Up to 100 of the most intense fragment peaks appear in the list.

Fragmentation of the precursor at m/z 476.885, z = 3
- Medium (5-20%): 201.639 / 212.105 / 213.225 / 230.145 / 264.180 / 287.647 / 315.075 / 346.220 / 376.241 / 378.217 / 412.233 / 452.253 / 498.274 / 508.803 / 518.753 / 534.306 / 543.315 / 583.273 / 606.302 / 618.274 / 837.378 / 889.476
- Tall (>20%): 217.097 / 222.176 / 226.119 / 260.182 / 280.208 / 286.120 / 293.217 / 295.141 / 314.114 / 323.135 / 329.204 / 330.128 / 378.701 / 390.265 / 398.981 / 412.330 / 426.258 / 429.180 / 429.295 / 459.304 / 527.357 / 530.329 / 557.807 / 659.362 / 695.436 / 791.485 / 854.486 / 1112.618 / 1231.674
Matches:
1. FS(+79.97)PQK(+4.03)EAS(+79.97)PAAK(+4.03) 99%
Modifications: phosphorylation on S2, a SILAC label on K5, phosphorylation on S8 and a SILAC label on K12
Elemental formula: C56H83[2H]8N15O24P2
Explained intensity: 26%
Bonds covered: 5 of 11
From protein: E3 ubiquitin-protein ligase RAD18 (RAD18, Q9NS91)
Position in protein: 157-168
Organism: Homo sapiens
Measured neutral mass: 1427.633 Da
Matched peaks: {"390.265": "y4", "459.304": "y5-H3PO4", "222.176": "y2", "217.097": "b2-H3PO4", "659.362": "y7-H3PO4", "293.217": "y3", "557.807": "y10^2+", "530.329": "y6-H3PO4", "791.485": "y8-H3PO4", "315.075": "b2", "508.803": "y10-H3PO4^2+", "889.476": "y8", "230.145": "y5-H3PO4^2+"}

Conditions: Material from Homo sapiens was analysed. Enzymatic digestion was performed using trypsin. The mass spectrometer used for acquisition was Q Exactive HF-X. Processing: isotope clusters collapsed and converted to charge 1; other peaks left as measured.